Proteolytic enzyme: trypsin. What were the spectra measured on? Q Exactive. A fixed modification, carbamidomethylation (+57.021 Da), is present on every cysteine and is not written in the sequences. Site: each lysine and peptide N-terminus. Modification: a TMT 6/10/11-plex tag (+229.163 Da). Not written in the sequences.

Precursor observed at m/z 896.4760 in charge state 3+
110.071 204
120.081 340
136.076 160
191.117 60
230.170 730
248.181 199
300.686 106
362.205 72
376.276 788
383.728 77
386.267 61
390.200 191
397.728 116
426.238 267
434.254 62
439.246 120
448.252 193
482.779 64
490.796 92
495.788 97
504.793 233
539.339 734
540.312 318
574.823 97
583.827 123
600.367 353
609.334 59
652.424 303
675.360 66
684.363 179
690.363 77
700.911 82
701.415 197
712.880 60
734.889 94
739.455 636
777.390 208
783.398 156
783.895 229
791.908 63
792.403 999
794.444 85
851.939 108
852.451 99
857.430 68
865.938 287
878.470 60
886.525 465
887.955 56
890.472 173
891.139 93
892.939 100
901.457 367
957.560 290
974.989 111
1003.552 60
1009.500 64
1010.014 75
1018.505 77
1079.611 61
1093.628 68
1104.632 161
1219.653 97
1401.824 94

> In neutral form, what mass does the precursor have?
From (m/z − 1.00728) × 3 we get 2686.406 Da.

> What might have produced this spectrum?
RVDGHTLASSNTDFAFSLYK
Certainty: almost certain, 99%

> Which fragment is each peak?
H immonium	110.071
F immonium	120.081
Y immonium	136.076
tag ion	230.170
b(3)^2+	300.686
y(1)	376.276
b(1)	386.267
b(5)^2+	397.728
b(6)-H2O^2+	439.246
b(6)^2+	448.252
b(7)-H2O^2+	495.788
b(7)^2+	504.793
y(2)	539.339
b(8)^2+	540.312
b(9)-H2O^2+	574.823
b(9)^2+	583.827
b(3)	600.367
y(3)	652.424
b(11)-H2O^2+	675.360
b(11)^2+	684.363
b(12)^2+	734.889
y(4)	739.455
b(13)-H2O^2+	783.398
b(13)-NH3^2+	783.895
b(13)^2+	792.403
b(5)	794.444
b(14)-NH3^2+	857.430
b(14)^2+	865.938
b(6)-NH3	878.470
y(5)	886.525
prec-H2O^3+	890.472
b(15)-NH3^2+	892.939
b(15)^2+	901.457
y(6)	957.560
b(16)^2+	974.989
b(17)-H2O^2+	1009.500
b(17)^2+	1018.505
b(8)	1079.611
y(7)	1104.632
y(8)	1219.653